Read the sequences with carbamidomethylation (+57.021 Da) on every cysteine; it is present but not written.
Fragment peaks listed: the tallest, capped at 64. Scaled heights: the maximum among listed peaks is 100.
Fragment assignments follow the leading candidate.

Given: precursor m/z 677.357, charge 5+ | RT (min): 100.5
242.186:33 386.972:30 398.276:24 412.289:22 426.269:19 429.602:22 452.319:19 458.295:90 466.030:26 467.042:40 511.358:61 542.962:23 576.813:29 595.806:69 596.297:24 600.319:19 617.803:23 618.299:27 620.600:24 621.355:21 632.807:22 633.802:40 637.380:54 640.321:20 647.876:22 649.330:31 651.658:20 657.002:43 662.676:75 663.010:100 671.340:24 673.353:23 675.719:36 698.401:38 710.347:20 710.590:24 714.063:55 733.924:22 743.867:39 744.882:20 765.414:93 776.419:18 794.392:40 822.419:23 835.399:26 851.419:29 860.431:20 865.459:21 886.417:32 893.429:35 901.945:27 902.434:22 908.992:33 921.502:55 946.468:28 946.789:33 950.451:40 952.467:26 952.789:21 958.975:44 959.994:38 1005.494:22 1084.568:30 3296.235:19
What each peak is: 765.414: y7; 458.295: y4; 511.358: b5; 921.502: y9; 958.975: y17++; 794.392: y14++; 950.451: y17-NH3++; 743.867: y13++; 698.401: b13++; 893.429: y16-NH3++; 242.186: b2; 1084.568: y10; 851.419: y15++; 901.945: y16++; 398.276: int. KGIV; 733.924: b14++; 412.289: b4; 647.876: b12++; 621.355: y5
ID: LKGIVPLAKVDCTANTNTCNKYGVSGYPTLK (confident)
Mods: only the fixed ones
Monoisotopic mass: 3381.7425 Da
Intensity explained: 36%
Backbone bonds with an ion: 15 of 30
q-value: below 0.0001

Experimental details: The study covers Homo sapiens and Mus musculus. Protein digestion was performed with trypsin. Analysis was carried out on Q Exactive.